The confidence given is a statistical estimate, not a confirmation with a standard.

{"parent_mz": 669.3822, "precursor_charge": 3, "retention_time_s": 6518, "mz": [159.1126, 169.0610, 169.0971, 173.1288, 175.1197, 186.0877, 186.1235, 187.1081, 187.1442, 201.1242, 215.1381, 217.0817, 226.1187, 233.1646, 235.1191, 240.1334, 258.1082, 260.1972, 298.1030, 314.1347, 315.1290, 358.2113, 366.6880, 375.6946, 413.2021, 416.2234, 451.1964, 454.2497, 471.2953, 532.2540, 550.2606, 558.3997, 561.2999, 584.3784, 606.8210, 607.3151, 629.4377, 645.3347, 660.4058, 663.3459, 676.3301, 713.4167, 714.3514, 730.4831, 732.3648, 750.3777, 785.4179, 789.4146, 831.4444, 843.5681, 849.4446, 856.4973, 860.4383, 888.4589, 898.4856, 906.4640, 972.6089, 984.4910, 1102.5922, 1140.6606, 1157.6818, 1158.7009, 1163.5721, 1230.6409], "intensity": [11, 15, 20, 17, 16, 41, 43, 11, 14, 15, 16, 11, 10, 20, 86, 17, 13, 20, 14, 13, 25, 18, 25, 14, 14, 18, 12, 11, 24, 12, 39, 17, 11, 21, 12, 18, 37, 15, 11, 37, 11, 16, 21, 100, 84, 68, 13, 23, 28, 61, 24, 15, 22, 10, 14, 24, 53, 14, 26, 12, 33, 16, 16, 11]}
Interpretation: HPSEVLSVGQEITAKILK(cam) (prob. 45%); else HPSEVLSVGQEITAK(cam)ILK (prob. 45%)
Positional isomers that this scan does not fully resolve.
Marked peaks under the best match:
159.1126  y2^2
558.3997  y4
629.4377  y5
730.4831  y6
843.5681  y7
972.6089  y8
1157.6818  y10
235.1191  b2
451.1964  b4
550.2606  b5
663.3459  b6
750.3777  b7
375.6946  b7^2
849.4446  b8
906.4640  b9
1163.5721  b11
186.1235  y1-H2O
187.1081  y1-NH3
1140.6606  y10-NH3
532.2540  b5-H2O
645.3347  b6-H2O
732.3648  b7-H2O
366.6880  b7-H2O^2
831.4444  b8-H2O
416.2234  b8-H2O^2
888.4589  b9-H2O
173.1288  internal LS-CO
186.0877  internal GQ
187.1442  internal IT-CO
201.1242  internal LS
215.1381  internal IT
217.0817  internal SE
258.1082  internal QE
314.1347  internal PSE
315.1290  internal GQE
413.2021  internal PSEV

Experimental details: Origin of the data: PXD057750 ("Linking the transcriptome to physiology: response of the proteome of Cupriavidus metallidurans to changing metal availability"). The sample is from Cupriavidus metallidurans CH34. Experimental condition: medium: Tris-buffered mineral salt medium with sodium gluconate. Protease used: trypsin. MS instrument: Orbitrap Exploris 480 | fragmentation: HCD.